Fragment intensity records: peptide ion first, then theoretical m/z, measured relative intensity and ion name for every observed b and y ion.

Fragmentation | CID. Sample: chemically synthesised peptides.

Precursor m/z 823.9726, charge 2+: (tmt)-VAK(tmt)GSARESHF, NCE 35
> mass=303.1452, height=3 (y2)
> mass=329.2386, height=4 (b1)
> mass=400.2757, height=3 (b2)
> mass=486.8158, height=2 (b6^2)
> mass=564.8663, height=9 (b7^2)
> mass=624.3383, height=2 (y9^2)
> mass=629.3876, height=17 (b8^2)
> mass=659.8569, height=15 (y10^2)
> mass=672.9036, height=13 (b9^2)
> mass=675.3209, height=5 (y5)
> mass=741.4331, height=100 (b10^2)
> mass=746.3580, height=31 (y6)
> mass=757.5336, height=12 (b3)
> mass=814.5551, height=19 (b4)
> mass=833.3900, height=4 (y7)
> mass=890.4115, height=13 (y8)
> mass=901.5871, height=1 (b5)
> mass=972.6243, height=2 (b6)
> mass=1128.7253, height=1 (b7)
> mass=1247.6694, height=6 (y9)
> mass=1257.7679, height=3 (b8)
> mass=1318.7065, height=12 (y10)
> mass=1344.7999, height=3 (b9)

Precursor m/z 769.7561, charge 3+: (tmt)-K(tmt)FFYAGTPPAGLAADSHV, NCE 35
> mass=255.1452, height=7 (y2)
> mass=294.2177, height=2 (b1^2)
> mass=342.1772, height=14 (y3)
> mass=367.7519, height=4 (b2^2)
> mass=441.2861, height=17 (b3^2)
> mass=457.2041, height=6 (y4)
> mass=469.2405, height=5 (y10^2)
> mass=517.7669, height=33 (y11^2)
> mass=522.8177, height=32 (b4^2)
> mass=528.2413, height=7 (y5)
> mass=558.3363, height=34 (b5^2)
> mass=568.2908, height=3 (y12^2)
> mass=587.4281, height=57 (b1)
> mass=596.8015, height=5 (y13^2)
> mass=599.2784, height=9 (y6)
> mass=632.3200, height=2 (y14^2)
> mass=637.3709, height=100 (b7^2)
> mass=685.8973, height=9 (b8^2)
> mass=712.3624, height=12 (y7)
> mass=734.4965, height=12 (b2)
> mass=787.3859, height=1 (y16^2)
> mass=798.4529, height=41 (b11^2)
> mass=840.4210, height=12 (y9)
> mass=854.9950, height=41 (b12^2)
> mass=860.9201, height=2 (y17^2)
> mass=881.5649, height=11 (b3)
> mass=890.5135, height=40 (b13^2)
> mass=926.0321, height=24 (b14^2)
> mass=937.4738, height=20 (y10)
> mass=983.5456, height=86 (b15^2)
> mass=1027.0615, height=57 (b16^2)
> mass=1034.5265, height=60 (y11)
> mass=1044.6283, height=7 (b4)
> mass=1115.6654, height=8 (b5)
> mass=1135.5742, height=3 (y12)
> mass=1172.6869, height=6 (b6)
> mass=1192.5957, height=7 (y13)
> mass=1263.6328, height=5 (y14)
> mass=1273.7345, height=60 (b7)
> mass=1426.6962, height=2 (y15)

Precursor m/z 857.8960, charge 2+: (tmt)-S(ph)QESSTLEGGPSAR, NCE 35
> mass=333.1881, height=1 (y3)
> mass=397.1686, height=19 (b1)
> mass=430.2408, height=11 (y4)
> mass=487.2623, height=13 (y5)
> mass=525.2272, height=2 (b2)
> mass=544.2838, height=100 (y6)
> mass=654.2697, height=31 (b3)
> mass=673.3264, height=27 (y7)
> mass=741.3018, height=5 (b4)
> mass=786.4105, height=29 (y8)
> mass=828.3338, height=4 (b5)
> mass=887.4581, height=20 (y9)
> mass=974.4902, height=28 (y10)
> mass=1042.4656, height=5 (b7)
> mass=1061.5222, height=59 (y11)
> mass=1171.5082, height=45 (b8)
> mass=1190.5648, height=18 (y12)
> mass=1228.5295, height=9 (b9)
> mass=1285.5510, height=11 (b10)
> mass=1318.6233, height=28 (y13)
> mass=1469.6359, height=2 (b12)
> mass=1540.6730, height=3 (b13)

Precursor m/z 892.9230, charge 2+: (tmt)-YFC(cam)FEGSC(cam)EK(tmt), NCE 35
> mass=376.2757, height=31 (y1)
> mass=393.2336, height=42 (b1)
> mass=505.3183, height=10 (y2)
> mass=540.3019, height=28 (b2)
> mass=543.2604, height=1 (y7^2)
> mass=665.3490, height=20 (y3)
> mass=700.3326, height=34 (b3)
> mass=752.3810, height=17 (y4)
> mass=809.4025, height=100 (y5)
> mass=847.4010, height=55 (b4)
> mass=938.4451, height=32 (y6)
> mass=976.4436, height=74 (b5)
> mass=1033.4651, height=15 (b6)
> mass=1085.5134, height=43 (y7)
> mass=1120.4971, height=13 (b7)
> mass=1245.5441, height=50 (y8)
> mass=1280.5277, height=6 (b8)
> mass=1392.6125, height=67 (y9)
> mass=1409.5703, height=31 (b9)

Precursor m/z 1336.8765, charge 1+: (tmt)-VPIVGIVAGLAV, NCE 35
> mass=539.3754, height=5 (b3)
> mass=638.4438, height=7 (b4)
> mass=695.4653, height=9 (b5)
> mass=808.5494, height=23 (b6)
> mass=907.6178, height=33 (b7)
> mass=911.5924, height=2 (y10)
> mass=978.6549, height=35 (b8)
> mass=1008.6452, height=14 (y11)
> mass=1035.6764, height=31 (b9)
> mass=1148.7605, height=75 (b10)
> mass=1219.7976, height=100 (b11)

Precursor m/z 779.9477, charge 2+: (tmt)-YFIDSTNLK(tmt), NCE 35
> mass=376.2757, height=21 (y1)
> mass=393.2336, height=26 (b1)
> mass=489.3598, height=12 (y2)
> mass=540.3019, height=33 (b2)
> mass=603.4027, height=14 (y3)
> mass=653.3860, height=27 (b3)
> mass=704.4504, height=12 (y4)
> mass=768.4130, height=88 (b4)
> mass=791.4824, height=100 (y5)
> mass=855.4450, height=8 (b5)
> mass=906.5094, height=40 (y6)
> mass=956.4927, height=6 (b6)
> mass=1019.5934, height=25 (y7)
> mass=1070.5356, height=12 (b7)
> mass=1166.6619, height=40 (y8)
> mass=1183.6196, height=16 (b8)

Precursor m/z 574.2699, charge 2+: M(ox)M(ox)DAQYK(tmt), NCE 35
> mass=295.0781, height=15 (b2)
> mass=376.2757, height=82 (y1)
> mass=410.1050, height=15 (b3)
> mass=481.1421, height=33 (b4)
> mass=500.7522, height=5 (y6^2)
> mass=539.3391, height=100 (y2)
> mass=609.2007, height=32 (b5)
> mass=667.3976, height=61 (y3)
> mass=738.4348, height=31 (y4)
> mass=772.2640, height=23 (b6)
> mass=853.4617, height=42 (y5)

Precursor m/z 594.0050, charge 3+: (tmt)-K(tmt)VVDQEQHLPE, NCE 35
> mass=245.1132, height=18 (y2)
> mass=358.1973, height=2 (y3)
> mass=450.7996, height=6 (b4^2)
> mass=579.3502, height=5 (b6^2)
> mass=643.3795, height=10 (b7^2)
> mass=711.9089, height=34 (b8^2)
> mass=768.4509, height=100 (b9^2)
> mass=900.5919, height=2 (b4)

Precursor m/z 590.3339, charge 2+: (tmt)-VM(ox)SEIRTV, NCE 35
> mass=481.2705, height=30 (b6^2)
> mass=488.3191, height=100 (y4)
> mass=531.7944, height=30 (b7^2)
> mass=692.3486, height=70 (b4)

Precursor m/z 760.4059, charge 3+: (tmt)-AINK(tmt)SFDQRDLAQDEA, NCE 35
> mass=301.2073, height=16 (b1)
> mass=414.2914, height=19 (b2)
> mass=443.2997, height=4 (b4^2)
> mass=486.8158, height=4 (b5^2)
> mass=528.3343, height=3 (b3)
> mass=560.3500, height=5 (b6^2)
> mass=617.8635, height=100 (b7^2)
> mass=646.3043, height=3 (y6)
> mass=681.8927, height=11 (b8^2)
> mass=697.8127, height=3 (y12^2)
> mass=817.4567, height=20 (b10^2)
> mass=873.9988, height=4 (b11^2)
> mass=876.4417, height=3 (y13^2)
> mass=909.5173, height=7 (b12^2)
> mass=917.4323, height=1 (y8)
> mass=933.4632, height=3 (y14^2)
> mass=973.5466, height=7 (b13^2)
> mass=990.0052, height=4 (y15^2)
> mass=1031.0601, height=7 (b14^2)
> mass=1045.4908, height=32 (y9)
> mass=1234.7196, height=3 (b7)
> mass=1362.7782, height=1 (b8)

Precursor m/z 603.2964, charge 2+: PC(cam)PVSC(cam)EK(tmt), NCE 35
> mass=258.0907, height=35 (b2)
> mass=355.1435, height=1 (b3)
> mass=376.2757, height=15 (y1)
> mass=376.6942, height=3 (y4^2)
> mass=426.2284, height=3 (y5^2)
> mass=454.2119, height=10 (b4)
> mass=474.7547, height=67 (y6^2)
> mass=505.3183, height=6 (y2)
> mass=541.2439, height=5 (b5)
> mass=554.7701, height=20 (y7^2)
> mass=665.3490, height=9 (y3)
> mass=701.2745, height=2 (b6)
> mass=752.3810, height=30 (y4)
> mass=830.3171, height=3 (b7)
> mass=851.4494, height=3 (y5)
> mass=948.5022, height=100 (y6)